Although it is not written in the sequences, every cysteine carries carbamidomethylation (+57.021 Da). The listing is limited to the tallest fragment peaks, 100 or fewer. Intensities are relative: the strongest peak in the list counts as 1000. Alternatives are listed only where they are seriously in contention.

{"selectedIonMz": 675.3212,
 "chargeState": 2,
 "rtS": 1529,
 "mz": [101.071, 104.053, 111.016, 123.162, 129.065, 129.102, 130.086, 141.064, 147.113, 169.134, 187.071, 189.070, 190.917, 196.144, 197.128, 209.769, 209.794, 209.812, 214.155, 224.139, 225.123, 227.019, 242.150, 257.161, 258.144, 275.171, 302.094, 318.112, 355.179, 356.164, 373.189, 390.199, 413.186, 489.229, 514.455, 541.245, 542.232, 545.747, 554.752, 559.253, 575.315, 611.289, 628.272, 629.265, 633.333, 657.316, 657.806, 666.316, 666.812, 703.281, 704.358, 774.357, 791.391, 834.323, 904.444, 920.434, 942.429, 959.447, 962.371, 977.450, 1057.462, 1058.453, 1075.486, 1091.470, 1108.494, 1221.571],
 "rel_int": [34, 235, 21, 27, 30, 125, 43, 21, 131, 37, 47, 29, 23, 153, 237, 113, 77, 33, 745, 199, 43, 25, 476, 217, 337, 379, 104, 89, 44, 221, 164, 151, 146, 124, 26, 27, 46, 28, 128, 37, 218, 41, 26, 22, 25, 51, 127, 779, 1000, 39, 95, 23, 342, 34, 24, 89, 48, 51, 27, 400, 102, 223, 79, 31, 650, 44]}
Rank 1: QLMGESEGKDQK
Certainty: high
Alternative assignments: -
Calculated mass: 1348.6293 Da; Error: -1.1 ppm; Matched intensity: 87%; Backbone bonds with an ion: 10 of 11
Marked peaks:
101.071  a_1
104.053  M immonium
129.102  y_1-H2O
130.086  y_1-NH3
147.113  y_1
187.071  internal GE
189.070  internal MG
214.155  a_2
224.139  b_2-H2O
225.123  b_2-NH3
242.150  b_2
257.161  y_2-H2O
258.144  y_2-NH3
275.171  y_2
318.112  internal MGE
355.179  b_3-H2O
356.164  b_3-NH3
373.189  b_3
390.199  y_3
413.186  b_4-NH3
489.229  y_9++
541.245  b_5-H2O
542.232  b_5-NH3
545.747  y_10-H2O++
554.752  y_10++
559.253  b_5
575.315  y_5
611.289  y_11++
628.272  b_6-H2O
629.265  b_6-NH3
666.316  p-H2O++
666.812  p-NH3++
704.358  y_6
774.357  y_7-NH3
791.391  y_7
920.434  y_8
942.429  b_9-H2O
959.447  y_9-H2O
977.450  y_9
1057.462  b_10-H2O
1058.453  b_10-NH3
1075.486  b_10
1091.470  y_10-NH3
1108.494  y_10
1221.571  y_11

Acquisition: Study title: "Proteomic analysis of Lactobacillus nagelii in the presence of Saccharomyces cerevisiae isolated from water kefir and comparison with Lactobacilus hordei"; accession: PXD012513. Sample details: organism: Liquorilactobacillus hordei; strain: TMW 1.1822; material: whole culture cells; treatment: none (single culture); time: 10 hour; medium: water kefir medium. The enzyme used for digestion was trypsin. Spectra were acquired by HCD fragmentation; the instrument was Q Exactive HF.